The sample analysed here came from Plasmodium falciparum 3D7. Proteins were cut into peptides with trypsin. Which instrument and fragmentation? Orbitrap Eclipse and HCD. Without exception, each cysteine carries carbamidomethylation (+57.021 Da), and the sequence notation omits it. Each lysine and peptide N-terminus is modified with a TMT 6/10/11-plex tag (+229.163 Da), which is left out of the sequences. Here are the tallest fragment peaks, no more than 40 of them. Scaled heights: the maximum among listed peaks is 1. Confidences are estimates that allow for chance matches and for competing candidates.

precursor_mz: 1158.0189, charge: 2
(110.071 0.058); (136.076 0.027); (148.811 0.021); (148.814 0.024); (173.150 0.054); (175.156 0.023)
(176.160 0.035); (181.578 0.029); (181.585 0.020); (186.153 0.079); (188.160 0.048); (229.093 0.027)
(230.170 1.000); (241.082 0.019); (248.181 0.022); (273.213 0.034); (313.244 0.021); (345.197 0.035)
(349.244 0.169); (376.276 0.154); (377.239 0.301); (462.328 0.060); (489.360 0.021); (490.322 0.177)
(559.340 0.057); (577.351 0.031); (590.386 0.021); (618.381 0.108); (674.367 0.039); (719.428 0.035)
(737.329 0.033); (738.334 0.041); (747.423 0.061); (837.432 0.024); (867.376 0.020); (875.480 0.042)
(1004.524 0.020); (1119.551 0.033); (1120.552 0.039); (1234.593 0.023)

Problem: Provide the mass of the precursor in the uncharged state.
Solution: Using (m/z − 1.00728) × 2, the mass is 2314.023 Da.

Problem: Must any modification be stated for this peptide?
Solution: Yes; oxidation on M9 and phosphorylation on S12.

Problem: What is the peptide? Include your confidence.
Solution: FIQEQEDNM[Oxidation]YDS[Phospho]NK - 0.98

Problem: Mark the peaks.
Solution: [(136.076, "imm Y"), (230.170, "cleaved tag"), (349.244, "a1"), (376.276, "y1"), (377.239, "b1"), (462.328, "a2"), (490.322, "b2"), (559.340, "y3-H3PO4"), (590.386, "a3"), (618.381, "b3"), (674.367, "y4-H3PO4"), (719.428, "a4"), (747.423, "b4"), (837.432, "y5-H3PO4"), (875.480, "b5"), (1004.524, "b6"), (1119.551, "b7"), (1120.552, "b7+i")]

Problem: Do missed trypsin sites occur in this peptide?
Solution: There are none.

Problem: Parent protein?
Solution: Uncharacterized protein (PF3D7_0912000, Q8I332), residues 189 to 202.

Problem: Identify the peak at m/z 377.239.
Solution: The peak at m/z 377.239 belongs to b1, i.e. the first residue (F), charge 1+.